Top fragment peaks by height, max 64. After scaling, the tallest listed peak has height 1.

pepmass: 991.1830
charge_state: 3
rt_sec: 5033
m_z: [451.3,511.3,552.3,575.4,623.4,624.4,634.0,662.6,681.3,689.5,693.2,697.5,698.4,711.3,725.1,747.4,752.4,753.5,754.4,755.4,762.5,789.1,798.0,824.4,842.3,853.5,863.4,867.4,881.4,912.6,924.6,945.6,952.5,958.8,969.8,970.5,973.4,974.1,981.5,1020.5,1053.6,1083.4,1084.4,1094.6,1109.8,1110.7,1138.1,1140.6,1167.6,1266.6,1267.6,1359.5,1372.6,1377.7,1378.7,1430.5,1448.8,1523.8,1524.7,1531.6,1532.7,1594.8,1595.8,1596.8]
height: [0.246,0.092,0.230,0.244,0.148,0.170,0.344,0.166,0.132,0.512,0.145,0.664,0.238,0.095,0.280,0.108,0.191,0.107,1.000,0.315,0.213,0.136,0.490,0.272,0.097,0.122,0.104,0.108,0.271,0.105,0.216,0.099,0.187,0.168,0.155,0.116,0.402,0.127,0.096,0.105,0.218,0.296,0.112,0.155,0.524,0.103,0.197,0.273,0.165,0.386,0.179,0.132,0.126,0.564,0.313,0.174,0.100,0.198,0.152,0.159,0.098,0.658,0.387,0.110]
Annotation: 697.5 (y7), 754.4 (y8), 867.4 (y9), 924.6 (y10), 981.5 (y11), 1094.6 (y12), 1377.7 (y15), 689.5 (y15++), 1448.8 (y16), 725.1 (y16++), 853.5 (y19++), 747.4 (b4), 1020.5 (b7), 1167.6 (b8), 1266.6 (b9), 634.0 (b9++), 1523.8 (b12), 1594.8 (b13), 798.0 (b13++), 1109.8 (b20++), 1138.1 (b21++), 698.4 (y7 iso1), 755.4 (y8 iso1), 1267.6 (b9 iso1), 1378.7 (y15 iso1), 1524.7 (b12 iso1), 1595.8 (b13 iso1)
Proposed peptides:
  (+304.21)-SIELDGTFVGAEAPGELGGLGPGPAEAR (confidence 0.99)
Mass error: +0.4 ppm | Share of listed intensity explained: 58% | Cleavages seen: 12 of 27 | Protein's organism: Homo sapiens | Residues whose order the peaks leave open: S1-L4, D5-T7, G10-E12, P14-E16, P22-R28

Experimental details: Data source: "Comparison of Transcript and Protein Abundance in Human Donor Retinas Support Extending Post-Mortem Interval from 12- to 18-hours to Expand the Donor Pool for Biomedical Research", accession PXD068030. Organism of origin: Homo sapiens. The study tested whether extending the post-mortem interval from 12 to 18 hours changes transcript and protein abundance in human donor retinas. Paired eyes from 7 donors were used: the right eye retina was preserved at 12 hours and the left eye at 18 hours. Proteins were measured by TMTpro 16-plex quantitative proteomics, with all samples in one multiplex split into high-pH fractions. Recorded for this sample: material: retina (macular punch inferior to fovea); mixed in multiplex: post-mortem interval 12 h and 18 h, 7 donors; fraction: high pH fraction 21% acetonitrile. The digesting enzyme was trypsin. Spectra were recorded on Orbitrap Eclipse using CID fragmentation. The fragment scans are low resolution (about ±0.5 m/z).